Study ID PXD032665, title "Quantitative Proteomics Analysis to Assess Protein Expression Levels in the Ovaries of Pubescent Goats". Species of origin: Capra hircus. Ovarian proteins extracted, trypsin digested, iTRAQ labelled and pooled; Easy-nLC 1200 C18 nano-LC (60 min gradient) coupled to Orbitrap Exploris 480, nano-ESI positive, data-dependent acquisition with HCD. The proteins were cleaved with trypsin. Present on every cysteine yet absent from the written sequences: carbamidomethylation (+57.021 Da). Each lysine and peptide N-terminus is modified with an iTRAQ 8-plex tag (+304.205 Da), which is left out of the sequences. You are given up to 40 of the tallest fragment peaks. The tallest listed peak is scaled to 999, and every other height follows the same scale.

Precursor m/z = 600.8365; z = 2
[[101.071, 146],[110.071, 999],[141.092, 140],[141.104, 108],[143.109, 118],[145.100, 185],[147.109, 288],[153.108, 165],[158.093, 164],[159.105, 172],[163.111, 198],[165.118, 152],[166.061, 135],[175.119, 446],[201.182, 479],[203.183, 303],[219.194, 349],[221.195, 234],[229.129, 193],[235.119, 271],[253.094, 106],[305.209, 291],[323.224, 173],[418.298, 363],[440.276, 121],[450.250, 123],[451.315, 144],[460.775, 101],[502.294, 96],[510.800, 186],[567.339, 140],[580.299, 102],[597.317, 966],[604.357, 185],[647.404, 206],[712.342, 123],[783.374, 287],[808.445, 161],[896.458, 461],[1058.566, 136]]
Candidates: {"IADFGFAR": "confident"}
Molecular formula: C49[13C]7H85N14[15N]O14 | Calculated monoisotopic mass: 1199.6606 Da | Backbone bonds with an ion: 6 of 7 | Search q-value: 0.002 | Residues whose order the peaks leave open: F6-A7
Marked peaks: 175.12 (y1), 450.25 (y4), 597.32 (y5), 712.34 (y6), 783.37 (y7), 418.30 (b1), 604.36 (b3), 808.45 (b5), 158.09 (y1-NH3), 229.13 (y2-NH3), 580.30 (y5-NH3)